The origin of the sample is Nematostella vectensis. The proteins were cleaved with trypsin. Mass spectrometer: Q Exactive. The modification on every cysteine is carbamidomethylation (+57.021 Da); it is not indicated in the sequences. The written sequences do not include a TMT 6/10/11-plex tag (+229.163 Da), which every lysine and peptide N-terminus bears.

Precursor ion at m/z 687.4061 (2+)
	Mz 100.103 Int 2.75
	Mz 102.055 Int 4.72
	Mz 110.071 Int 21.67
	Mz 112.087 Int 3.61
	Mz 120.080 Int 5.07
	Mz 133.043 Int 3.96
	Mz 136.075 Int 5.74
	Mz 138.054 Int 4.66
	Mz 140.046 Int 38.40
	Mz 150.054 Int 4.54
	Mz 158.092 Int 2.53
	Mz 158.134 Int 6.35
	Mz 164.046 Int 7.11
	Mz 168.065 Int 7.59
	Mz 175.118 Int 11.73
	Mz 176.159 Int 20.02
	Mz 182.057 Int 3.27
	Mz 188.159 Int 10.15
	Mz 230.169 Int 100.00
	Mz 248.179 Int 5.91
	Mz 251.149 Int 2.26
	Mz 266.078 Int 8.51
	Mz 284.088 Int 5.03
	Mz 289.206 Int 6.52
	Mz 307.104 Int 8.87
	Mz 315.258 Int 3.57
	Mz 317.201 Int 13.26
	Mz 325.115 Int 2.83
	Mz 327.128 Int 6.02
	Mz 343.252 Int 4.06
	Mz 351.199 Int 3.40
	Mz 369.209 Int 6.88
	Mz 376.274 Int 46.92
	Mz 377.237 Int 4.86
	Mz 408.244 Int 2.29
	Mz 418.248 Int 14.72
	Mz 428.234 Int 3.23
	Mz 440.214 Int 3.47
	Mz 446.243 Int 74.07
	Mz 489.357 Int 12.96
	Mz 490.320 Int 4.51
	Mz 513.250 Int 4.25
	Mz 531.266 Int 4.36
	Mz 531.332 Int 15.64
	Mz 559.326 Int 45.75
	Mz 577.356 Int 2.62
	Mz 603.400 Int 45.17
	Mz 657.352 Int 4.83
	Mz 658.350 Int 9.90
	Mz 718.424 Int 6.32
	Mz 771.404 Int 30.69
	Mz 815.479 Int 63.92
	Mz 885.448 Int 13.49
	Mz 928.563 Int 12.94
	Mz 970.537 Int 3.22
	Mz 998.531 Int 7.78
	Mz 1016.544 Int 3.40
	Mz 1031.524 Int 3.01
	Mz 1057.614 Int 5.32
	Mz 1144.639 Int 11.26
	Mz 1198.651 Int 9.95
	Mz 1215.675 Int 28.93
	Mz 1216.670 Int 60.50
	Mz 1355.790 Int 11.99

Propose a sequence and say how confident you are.
SELPDNLK
P(correct): 0.99

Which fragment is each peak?
Imm-E = 102.06, intact tag = 230.17, a1 = 289.21, b1 = 317.20, int(PDN) = 327.13, y1 = 376.27, y5^2 = 408.24, a2 = 418.25, b2-H2O = 428.23, int(LPDN) = 440.21, b2 = 446.24, y2 = 489.36, a3 = 531.33, b3 = 559.33, y3 = 603.40, y4 = 718.42, b5 = 771.40, y5 = 815.48, b6 = 885.45, y6 = 928.56, a7 = 970.54, b7 = 998.53, y7 = 1057.61

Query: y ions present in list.
y1, y2, y3, y4, y5, y6 and y7.

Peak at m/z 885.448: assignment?
The peak at m/z 885.448 is the ion b6, which here means the first 6 residues (SELPDN), charge 1+.

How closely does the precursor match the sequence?
The error is +0.6 ppm relative to the theoretical m/z of 687.4057.